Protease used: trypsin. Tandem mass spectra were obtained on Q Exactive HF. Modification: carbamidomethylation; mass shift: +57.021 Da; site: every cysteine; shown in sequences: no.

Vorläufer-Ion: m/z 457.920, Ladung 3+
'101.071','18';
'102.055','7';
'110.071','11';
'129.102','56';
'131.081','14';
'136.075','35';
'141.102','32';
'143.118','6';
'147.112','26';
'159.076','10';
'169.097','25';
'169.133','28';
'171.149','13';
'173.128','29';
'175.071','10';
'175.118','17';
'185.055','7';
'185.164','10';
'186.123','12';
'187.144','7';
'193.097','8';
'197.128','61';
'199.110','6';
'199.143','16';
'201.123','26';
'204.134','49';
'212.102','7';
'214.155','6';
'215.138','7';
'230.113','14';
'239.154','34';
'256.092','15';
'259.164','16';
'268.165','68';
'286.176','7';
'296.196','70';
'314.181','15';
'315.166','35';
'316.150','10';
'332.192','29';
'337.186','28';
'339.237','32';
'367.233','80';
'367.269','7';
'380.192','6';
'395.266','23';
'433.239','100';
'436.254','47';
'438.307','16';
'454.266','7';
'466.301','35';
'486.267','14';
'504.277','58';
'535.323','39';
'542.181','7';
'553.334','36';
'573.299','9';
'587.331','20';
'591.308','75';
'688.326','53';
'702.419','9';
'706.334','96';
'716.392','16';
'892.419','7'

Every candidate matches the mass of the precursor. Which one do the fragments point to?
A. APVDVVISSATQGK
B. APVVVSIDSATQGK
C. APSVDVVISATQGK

Answer: B
Ion matches (b and y): 8 for A, 12 for B and 7 for C.

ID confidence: 0.99
Annotation:
| m/z | ion |
|---|---|
| 101.071 | imm. Q |
| 129.102 | y1-H2O |
| 131.081 | internal-SA-CO |
| 141.102 | a2 |
| 147.112 | y1 |
| 159.076 | internal-SA |
| 169.097 | b2 |
| 169.133 | internal-PV-CO |
| 171.149 | internal-VV-CO |
| 173.128 | internal-SI-CO |
| 186.123 | y2-H2O |
| 197.128 | internal-PV |
| 199.143 | internal-VV |
| 201.123 | internal-SI |
| 204.134 | y2 |
| 212.102 | internal-TQ-H2O |
| 230.113 | internal-TQ |
| 268.165 | b3 |
| 286.176 | internal-VVS |
| 296.196 | internal-PVV |
| 314.181 | y3-H2O |
| 315.166 | y3-NH3 |
| 316.150 | internal-SID |
| 332.192 | y3 |
| 339.237 | a4 |
| 367.233 | b4 |
| 395.266 | internal-PVVV |
| 433.239 | y4 |
| 438.307 | a5 |
| 466.301 | b5 |
| 486.267 | y5-H2O |
| 504.277 | y5 |
| 535.323 | b6-H2O |
| 553.334 | b6 |
| 573.299 | y6-H2O |
| 591.308 | y6 |
| 688.326 | y7-H2O |
| 706.334 | y7 |